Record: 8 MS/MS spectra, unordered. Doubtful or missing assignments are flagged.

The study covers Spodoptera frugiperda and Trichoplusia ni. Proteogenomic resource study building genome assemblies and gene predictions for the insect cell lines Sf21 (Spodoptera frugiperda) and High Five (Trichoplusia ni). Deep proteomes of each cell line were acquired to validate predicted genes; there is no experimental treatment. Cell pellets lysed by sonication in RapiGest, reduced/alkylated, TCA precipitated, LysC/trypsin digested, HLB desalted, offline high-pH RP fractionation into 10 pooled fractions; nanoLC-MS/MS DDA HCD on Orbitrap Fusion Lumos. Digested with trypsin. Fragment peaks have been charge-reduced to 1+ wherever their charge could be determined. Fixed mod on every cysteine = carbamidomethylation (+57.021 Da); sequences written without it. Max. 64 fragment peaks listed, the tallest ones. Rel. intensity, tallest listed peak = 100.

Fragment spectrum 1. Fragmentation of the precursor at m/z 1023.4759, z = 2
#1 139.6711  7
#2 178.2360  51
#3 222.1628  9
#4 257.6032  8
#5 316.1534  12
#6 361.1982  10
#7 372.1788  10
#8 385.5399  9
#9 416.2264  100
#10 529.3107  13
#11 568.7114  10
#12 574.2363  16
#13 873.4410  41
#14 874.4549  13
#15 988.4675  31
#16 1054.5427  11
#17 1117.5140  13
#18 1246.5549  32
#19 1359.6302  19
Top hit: SDLEELLEEN(deam)SQEIPSGR
Conf.: 0.99
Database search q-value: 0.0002
From protein: Poly [ADP-ribose] polymerase (LOC113495048, A0A7E5VMM1)
Location: 261-278
Taxon: Trichoplusia ni
Matched peaks: 316.1534 b3, 372.1788 internal-LEE, 416.2264 y4, 529.3107 y5, 574.2363 b5, 873.4410 y8, 988.4675 y9, 1117.5140 y10, 1246.5549 y11, 1359.6302 y12

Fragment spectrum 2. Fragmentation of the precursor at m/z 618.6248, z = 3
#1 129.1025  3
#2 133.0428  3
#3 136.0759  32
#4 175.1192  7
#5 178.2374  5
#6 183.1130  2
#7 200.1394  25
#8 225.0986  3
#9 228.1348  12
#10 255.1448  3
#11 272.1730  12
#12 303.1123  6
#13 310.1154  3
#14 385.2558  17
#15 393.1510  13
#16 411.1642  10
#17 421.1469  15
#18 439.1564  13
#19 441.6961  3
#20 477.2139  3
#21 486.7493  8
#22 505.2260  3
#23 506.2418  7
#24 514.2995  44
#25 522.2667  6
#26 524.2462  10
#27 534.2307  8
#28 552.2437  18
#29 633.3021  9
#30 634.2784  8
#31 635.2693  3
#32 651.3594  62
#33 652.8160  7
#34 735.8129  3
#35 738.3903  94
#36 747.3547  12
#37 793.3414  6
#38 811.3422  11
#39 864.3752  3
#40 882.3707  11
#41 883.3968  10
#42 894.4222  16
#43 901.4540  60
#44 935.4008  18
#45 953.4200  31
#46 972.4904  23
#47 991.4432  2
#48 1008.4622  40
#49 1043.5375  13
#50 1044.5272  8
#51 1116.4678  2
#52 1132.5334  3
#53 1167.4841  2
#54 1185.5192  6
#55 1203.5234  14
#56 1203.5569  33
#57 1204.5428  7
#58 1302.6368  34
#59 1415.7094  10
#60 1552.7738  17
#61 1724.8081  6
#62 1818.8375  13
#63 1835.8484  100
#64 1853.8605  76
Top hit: EGDHIVCAAYSHELPR
Conf.: 0.99
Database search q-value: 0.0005
Matched peaks: 133.0428 immonium C(cam), 136.0759 immonium Y, 175.1192 y1, 225.0986 internal-SH, 255.1448 y2-NH3, 272.1730 y2, 303.1123 internal-CAA, 310.1154 internal-GDH, 385.2558 y3, 411.1642 a4, 421.1469 b4-H2O, 439.1564 b4, 441.6961 b8^2+, 477.2139 b9^2+, 486.7493 y8^2+, 514.2995 y4, 522.2667 y9^2+, 524.2462 a5, 534.2307 b5-H2O, 552.2437 b5, 633.3021 b6-H2O, 651.3594 y5, 738.3903 y6, 793.3414 b7-H2O, 811.3422 b7, 864.3752 b8-H2O, 882.3707 b8, 901.4540 y7, 935.4008 b9-H2O, 953.4200 b9, 972.4904 y8, 1043.5375 y9, 1116.4678 b10, 1203.5234 b11, 1203.5569 y10, 1302.6368 y11, 1415.7094 y12, 1552.7738 y13, 1724.8081 y15, 1853.8605 p

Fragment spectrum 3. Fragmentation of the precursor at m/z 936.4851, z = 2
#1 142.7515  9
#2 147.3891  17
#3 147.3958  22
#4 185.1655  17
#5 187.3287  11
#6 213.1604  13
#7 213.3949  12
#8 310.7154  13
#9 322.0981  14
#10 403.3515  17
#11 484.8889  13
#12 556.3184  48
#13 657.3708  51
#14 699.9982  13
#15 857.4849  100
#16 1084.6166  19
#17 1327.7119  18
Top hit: VLEDSNENLSITPNVAR as its M+1 isotope
Conf.: 0.90
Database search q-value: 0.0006
From protein: Gelsolin-related protein of 125 kDa-like (LOC113494955, A0A7E5VLU9)
Location: 70-86
Taxon: Trichoplusia ni
Matched peaks: 185.1655 a2, 213.1604 b2, 556.3184 y5, 657.3708 y6, 857.4849 y8, 1084.6166 y10, 1327.7119 y12

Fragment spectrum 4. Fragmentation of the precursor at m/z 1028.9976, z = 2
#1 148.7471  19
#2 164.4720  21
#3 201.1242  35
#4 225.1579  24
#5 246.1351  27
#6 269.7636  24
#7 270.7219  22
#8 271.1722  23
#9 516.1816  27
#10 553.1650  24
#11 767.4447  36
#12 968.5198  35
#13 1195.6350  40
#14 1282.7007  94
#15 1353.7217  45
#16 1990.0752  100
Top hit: DISN(deam)GDTASNLSNHIQTLR
Conf.: 0.80
Matched peaks: 201.1242 a2, 271.1722 y2-NH3, 767.4447 y6, 968.5198 y8, 1195.6350 y10, 1282.7007 y11, 1353.7217 y12

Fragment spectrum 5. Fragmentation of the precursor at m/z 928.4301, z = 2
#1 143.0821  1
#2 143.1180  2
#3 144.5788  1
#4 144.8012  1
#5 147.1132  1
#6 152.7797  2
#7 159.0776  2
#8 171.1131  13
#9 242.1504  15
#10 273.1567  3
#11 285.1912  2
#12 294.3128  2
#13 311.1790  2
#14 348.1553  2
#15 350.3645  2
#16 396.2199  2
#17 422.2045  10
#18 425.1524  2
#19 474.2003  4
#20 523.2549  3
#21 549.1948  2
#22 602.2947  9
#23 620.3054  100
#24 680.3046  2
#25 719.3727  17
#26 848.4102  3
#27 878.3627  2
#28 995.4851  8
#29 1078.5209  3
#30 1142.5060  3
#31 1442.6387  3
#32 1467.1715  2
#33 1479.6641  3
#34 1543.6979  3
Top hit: VAAATGNEM(ox)FEVPTGW(diox)K
Conf.: 0.90
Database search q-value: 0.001
From protein: phosphoglucomutase (alpha-D-glucose-1,6-bisphosphate-dependent) (LOC113503659, A0A7E5WL71)
Location: 343-359
Taxon: Trichoplusia ni
Matched peaks: 143.0821 internal-AA, 143.1180 a2, 147.1132 y1, 159.0776 internal-TG, 171.1131 b2, 242.1504 b3, 348.1553 y2-NH3, 422.2045 y3, 474.2003 internal-PTGW(diox), 523.2549 y4, 602.2947 y5-H2O, 620.3054 y5, 719.3727 y6, 848.4102 y7, 995.4851 y8, 1078.5209 y9-CH4SO, 1442.6387 y12

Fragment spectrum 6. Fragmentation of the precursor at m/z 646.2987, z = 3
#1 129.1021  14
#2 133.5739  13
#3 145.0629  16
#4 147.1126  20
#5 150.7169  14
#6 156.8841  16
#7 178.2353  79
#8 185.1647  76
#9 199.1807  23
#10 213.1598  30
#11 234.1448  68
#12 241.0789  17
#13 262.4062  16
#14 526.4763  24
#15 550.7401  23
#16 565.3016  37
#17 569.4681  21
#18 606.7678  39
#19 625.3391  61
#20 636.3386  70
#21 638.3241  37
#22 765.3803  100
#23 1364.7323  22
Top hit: LVQHM(ox)SASDDAEASMISK as its M+1 isotope
Conf.: 0.85
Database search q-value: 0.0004
Matched peaks: 129.1021 y1-H2O, 147.1126 y1, 185.1647 a2, 213.1598 b2, 234.1448 y2, 550.7401 b10^2+, 565.3016 y5, 636.3386 y6, 765.3803 y7

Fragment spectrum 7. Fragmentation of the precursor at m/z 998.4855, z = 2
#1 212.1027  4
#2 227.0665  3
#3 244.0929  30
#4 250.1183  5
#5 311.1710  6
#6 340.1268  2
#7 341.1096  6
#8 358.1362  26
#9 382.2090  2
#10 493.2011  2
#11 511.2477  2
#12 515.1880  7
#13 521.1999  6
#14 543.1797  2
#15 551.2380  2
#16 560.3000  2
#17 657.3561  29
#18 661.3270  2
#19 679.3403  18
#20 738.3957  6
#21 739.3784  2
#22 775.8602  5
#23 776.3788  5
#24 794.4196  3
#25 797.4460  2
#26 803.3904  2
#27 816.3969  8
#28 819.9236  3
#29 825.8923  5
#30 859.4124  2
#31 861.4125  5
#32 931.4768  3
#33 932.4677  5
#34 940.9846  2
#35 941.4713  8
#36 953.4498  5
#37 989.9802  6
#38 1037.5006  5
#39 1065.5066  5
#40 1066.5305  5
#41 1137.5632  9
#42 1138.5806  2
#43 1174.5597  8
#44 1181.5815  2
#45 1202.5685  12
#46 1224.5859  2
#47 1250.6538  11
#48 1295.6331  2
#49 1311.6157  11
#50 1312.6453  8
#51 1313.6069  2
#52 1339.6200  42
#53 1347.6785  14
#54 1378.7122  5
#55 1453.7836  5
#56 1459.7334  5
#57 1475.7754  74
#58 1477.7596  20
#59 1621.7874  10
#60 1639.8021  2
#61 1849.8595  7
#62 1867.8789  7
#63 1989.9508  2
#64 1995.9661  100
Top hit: none found

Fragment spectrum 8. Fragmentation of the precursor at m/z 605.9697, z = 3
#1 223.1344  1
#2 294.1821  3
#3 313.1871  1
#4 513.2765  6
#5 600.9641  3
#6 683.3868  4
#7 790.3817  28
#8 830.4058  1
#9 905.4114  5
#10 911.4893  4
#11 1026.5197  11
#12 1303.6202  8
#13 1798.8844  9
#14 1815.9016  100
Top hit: RLQDIGVEN(deam)SEENRR
Conf.: 0.90
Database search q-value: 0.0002
From protein: Fructose-bisphosphate aldolase (LOC113493218, A0A7E5VF44)
Location: 71-85
Taxon: Trichoplusia ni
Matched peaks: 223.1344 y3^2+, 513.2765 b4, 683.3868 b6, 790.3817 y6, 830.4058 y14^2+, 905.4114 y7, 911.4893 b8, 1026.5197 b9, 1303.6202 y11, 1815.9016 p